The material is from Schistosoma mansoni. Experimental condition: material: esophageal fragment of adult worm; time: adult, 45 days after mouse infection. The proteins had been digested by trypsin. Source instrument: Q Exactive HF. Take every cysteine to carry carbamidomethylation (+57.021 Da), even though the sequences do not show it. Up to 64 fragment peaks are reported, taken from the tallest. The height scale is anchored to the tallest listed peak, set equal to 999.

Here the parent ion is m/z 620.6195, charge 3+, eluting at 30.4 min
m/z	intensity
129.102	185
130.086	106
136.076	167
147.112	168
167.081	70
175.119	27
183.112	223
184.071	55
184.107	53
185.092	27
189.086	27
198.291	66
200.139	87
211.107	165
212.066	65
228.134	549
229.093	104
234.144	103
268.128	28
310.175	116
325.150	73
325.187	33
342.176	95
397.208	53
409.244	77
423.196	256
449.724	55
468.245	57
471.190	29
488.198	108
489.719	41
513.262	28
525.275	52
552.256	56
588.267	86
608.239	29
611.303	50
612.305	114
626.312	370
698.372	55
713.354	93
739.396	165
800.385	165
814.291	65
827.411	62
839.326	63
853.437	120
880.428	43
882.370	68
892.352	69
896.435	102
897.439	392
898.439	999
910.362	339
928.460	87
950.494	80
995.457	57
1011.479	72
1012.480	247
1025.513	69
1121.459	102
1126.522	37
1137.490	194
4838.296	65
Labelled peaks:
* 147.112 = y1+
* 234.144 = y2+
* 397.208 = y3+
* 468.245 = y4+
* 626.312 = y6+
* 739.396 = y7+
* 853.437 = y8+
* 950.494 = y9+
* 608.239 = b7+
* 839.326 = b10+
* 910.362 = b11+
* 1121.459 = b13+
* 129.102 = y1-H2O+
* 130.086 = y1-NH3+
* 892.352 = b11-H2O+
* 882.370 = a11+
* 325.187 = internal-PNI
* 136.076 = Y immonium
Match: SGPGGHDSSGAPNIGTAYSK - 0.98
Calculated monoisotopic mass: 1858.8446 Da
Precursor error: -4.2 ppm
Intensity explained: 29%
Backbone bonds with an ion: 10 of 19
Organism: Schistosoma mansoni
Precursor neutral mass: 1858.837 Da
Probable co-eluting peptide: LNNPSTSDVYK (2+, m/z 619.31): b2+ 228.134, y2+ 310.175, b3+ 342.176, y3+ 409.244, y5+ 611.303, y8+ 896.435